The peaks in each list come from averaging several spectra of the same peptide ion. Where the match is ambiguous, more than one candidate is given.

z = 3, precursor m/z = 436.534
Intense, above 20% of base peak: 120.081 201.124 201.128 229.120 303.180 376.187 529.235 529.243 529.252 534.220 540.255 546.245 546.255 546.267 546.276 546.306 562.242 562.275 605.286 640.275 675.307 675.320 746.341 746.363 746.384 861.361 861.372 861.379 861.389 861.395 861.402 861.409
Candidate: DLFADAENEQR [0.99]
Mods: none | Molecular formula: C54H82N16O22 | Explained intensity: 44%
Fragment matches:
201.12,a2
546.27,y4
303.18,y2
120.08,F immonium
376.19,b3
675.31,y5
861.37,y7
229.12,b2
529.24,y4-NH3
562.24,b5
746.34,y6
540.26,y9 2+

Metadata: Material from Zea mays was analysed. Spectra were acquired by CID fragmentation.